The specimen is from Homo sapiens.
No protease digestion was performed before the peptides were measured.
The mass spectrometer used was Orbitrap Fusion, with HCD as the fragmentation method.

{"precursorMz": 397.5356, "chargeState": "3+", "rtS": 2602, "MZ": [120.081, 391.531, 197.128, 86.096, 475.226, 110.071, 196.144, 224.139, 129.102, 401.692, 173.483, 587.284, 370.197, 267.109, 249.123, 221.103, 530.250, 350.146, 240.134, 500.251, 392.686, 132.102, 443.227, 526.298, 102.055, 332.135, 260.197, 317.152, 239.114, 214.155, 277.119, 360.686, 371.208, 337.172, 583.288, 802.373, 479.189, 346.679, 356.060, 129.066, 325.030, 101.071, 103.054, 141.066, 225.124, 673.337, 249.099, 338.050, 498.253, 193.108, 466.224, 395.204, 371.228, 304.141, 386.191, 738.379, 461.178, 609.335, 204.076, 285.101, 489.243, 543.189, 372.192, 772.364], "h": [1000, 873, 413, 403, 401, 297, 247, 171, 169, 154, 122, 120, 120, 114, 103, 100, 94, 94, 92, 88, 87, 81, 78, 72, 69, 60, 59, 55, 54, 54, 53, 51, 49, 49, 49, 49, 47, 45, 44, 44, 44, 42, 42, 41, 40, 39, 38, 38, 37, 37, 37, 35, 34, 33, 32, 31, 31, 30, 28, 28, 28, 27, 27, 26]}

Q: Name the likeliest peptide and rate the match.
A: QLFEM[Oxidation]HEKL
ID confidence: 0.99

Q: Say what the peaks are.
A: 132.102 [y1], 260.197 [y2], 526.298 [y4], 673.337 [y5], 337.172 [y5^2+], 802.373 [y6], 401.692 [y6^2+], 475.226 [y7^2+], 317.152 [y7^3+], 530.250 [b8^2+], 371.228 [y3-H2O], 609.335 [y5-CH4SO], 738.379 [y6-CH4SO], 392.686 [y6-H2O^2+], 443.227 [y7-CH4SO^2+], 466.224 [y7-H2O^2+], 224.139 [b2-H2O], 225.124 [b2-NH3], 371.208 [b3-H2O], 372.192 [b3-NH3], 500.251 [b4-H2O], 101.071 [a1], 214.155 [a2], 391.531 [precursor-H2O^3+], 239.114 [HE-CO internal], 249.099 [HE-H2O internal], 249.123 [FE-CO internal], 267.109 [HE internal], 277.119 [FE internal], 285.101 [M[Oxidation]H internal], 395.204 [HEK internal], 543.189 [EM[Oxidation]HE internal], 86.096 [L/I immonium], 102.055 [E immonium], 110.071 [H immonium], 120.081 [F immonium]